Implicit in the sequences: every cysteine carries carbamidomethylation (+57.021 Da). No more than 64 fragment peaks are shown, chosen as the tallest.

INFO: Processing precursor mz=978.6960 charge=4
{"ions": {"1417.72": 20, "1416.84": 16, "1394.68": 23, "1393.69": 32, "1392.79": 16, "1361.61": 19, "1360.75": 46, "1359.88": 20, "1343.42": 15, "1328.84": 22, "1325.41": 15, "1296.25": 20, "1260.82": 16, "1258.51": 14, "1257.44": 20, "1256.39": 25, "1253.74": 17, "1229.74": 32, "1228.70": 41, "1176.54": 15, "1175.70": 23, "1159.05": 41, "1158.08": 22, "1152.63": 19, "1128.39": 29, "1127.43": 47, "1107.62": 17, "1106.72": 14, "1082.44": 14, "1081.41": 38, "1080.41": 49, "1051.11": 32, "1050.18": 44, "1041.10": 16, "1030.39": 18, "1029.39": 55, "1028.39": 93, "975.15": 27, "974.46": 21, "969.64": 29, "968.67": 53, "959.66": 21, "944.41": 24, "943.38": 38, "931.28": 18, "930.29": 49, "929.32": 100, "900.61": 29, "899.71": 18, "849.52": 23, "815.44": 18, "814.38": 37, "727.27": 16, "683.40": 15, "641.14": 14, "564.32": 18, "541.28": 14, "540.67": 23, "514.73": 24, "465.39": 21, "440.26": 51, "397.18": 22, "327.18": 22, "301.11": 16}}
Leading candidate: R(+10)DDSNESDVVESLDEIYHTGTFAQIHEMQDLGDK(+8) (prob. 0.99)
Modifications: a heavy SILAC label on R1 and a heavy SILAC label on K34
Molecular formula: C151[13C]12H249N39[15N]6O64S
Protein: Lon protease homolog, mitochondrial (LONP1, P36776)
Residues: 170-203
Taxon: Homo sapiens
Precursor neutral mass: 3910.755 Da
Fragment assignments:
327.18  y3
397.18  b3
440.26  y4
465.39  b8²⁺
514.73  b9²⁺
540.67  y9²⁺
564.32  b10²⁺
683.40  y6
727.27  b6
814.38  y7
815.44  y7 M+1
849.52  y15²⁺
929.32  b8
930.29  b8 M+1
943.38  y8
944.41  y8 M+1
968.67  y17²⁺
974.46  p-H2O⁴⁺
1028.39  b9
1029.39  b9 M+1
1041.10  y18-H2O²⁺
1050.18  y18²⁺
1080.41  y9
1081.41  y9 M+1
1106.72  y19²⁺
1127.43  b10
1128.39  b10 M+1
1228.70  y21²⁺
1256.39  b11
1257.44  b11 M+1
1260.82  b22²⁺
1296.25  b23²⁺
1328.84  y23²⁺
1343.42  b12
1392.79  y12
1416.84  b25²⁺

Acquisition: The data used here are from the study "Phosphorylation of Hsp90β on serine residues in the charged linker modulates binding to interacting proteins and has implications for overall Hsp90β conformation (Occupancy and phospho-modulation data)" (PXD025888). The specimen is from Homo sapiens. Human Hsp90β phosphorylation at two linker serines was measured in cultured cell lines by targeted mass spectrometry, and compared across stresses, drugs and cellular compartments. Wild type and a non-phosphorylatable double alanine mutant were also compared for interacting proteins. Acquisition instrument: Orbitrap Fusion. Fragment m/z values are accurate only to about 0.5.